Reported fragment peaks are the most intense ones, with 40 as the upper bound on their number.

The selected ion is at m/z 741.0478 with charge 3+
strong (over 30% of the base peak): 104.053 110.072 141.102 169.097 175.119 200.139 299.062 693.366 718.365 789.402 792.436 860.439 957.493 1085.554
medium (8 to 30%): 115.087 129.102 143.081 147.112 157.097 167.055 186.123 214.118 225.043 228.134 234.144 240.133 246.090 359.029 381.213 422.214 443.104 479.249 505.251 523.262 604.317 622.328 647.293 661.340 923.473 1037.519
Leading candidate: (+57.02)-GGLHTVAVMNVGAPAAGMNAAVR
Posterior probability: 0.45
Other possibilities: GGLH(+57.02)TVAVMNVGAPAAGMNAAVR (0.25); none of these (0.30)
Peak labels under the best match: 957.493 (y10) | 792.436 (b8) | 693.366 (b7) | 789.402 (y8) | 141.102 (internal-AP-CO) | 169.097 (internal-AP) | 104.053 (immonium M) | 110.072 (immonium H) | 1085.554 (y12) | 860.439 (y9) | 175.119 (y1) | 718.365 (y7) | 1037.519 (b10) | 923.473 (b9) | 143.081 (internal-AA) | 523.262 (b5) | 246.090 (internal-MN) | 214.118 (internal-NV) | 479.249 (y10^2) | 228.134 (internal-VGA) | 157.097 (internal-VG) | 622.328 (b6) | 186.123 (internal-NV-CO) | 505.251 (b5-H2O) | 422.214 (b4) | 240.133 (internal-APA) | 604.317 (b6-H2O) | 115.087 (internal-AA-CO) | 661.340 (y6) | 129.102 (internal-VG-CO)

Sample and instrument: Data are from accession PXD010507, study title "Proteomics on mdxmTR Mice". The sample was obtained from Mus musculus. Conditions of this sample: strain: mdxmTR; material: skeletal muscle. The proteins had been digested by trypsin. The spectra were recorded on Q Exactive.